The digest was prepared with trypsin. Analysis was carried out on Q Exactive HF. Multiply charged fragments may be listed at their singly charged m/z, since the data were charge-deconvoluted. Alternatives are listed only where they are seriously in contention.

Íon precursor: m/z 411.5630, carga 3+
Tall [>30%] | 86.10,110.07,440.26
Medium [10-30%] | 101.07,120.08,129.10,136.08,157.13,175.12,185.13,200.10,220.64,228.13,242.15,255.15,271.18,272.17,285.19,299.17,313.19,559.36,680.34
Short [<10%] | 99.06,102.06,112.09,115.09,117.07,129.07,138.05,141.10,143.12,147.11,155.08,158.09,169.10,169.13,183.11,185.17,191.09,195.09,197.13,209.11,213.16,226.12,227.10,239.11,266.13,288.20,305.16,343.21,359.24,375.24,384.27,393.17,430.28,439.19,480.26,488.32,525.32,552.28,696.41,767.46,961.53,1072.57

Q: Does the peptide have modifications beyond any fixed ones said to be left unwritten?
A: No, none.

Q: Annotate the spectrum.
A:
mz,ion
86.10,imm. L/I
101.07,int(AG-CO)
102.06,imm. E
110.07,imm. H
112.09,imm. R-NH3
129.07,int(AG)
141.10,int(PA-CO)
157.13,int(LA-CO)
158.09,y1-NH3
169.10,int(PA)
175.12,y1
185.13,int(LA)
220.64,y4++
239.11,b2
242.15,int(LAG)
255.15,y2-NH3
272.17,y2
343.21,y3
439.19,b4
440.26,y4
552.28,b5
680.34,b7

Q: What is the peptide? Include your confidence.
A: HTAELAGLPAPR [0.99]

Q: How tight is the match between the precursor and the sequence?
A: A theoretical m/z of 411.5630 puts the error at -0.1 ppm.

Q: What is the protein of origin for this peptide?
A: Phosphoserine phosphatase 1 (pspA5, A0ABY3Z7R3), residues 61 to 72.

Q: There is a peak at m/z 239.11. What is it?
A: The peak at m/z 239.11 comes from b2, that is, the first 2 residues (HT), charge 1+.

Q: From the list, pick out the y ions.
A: y1, y2, y3 and y4.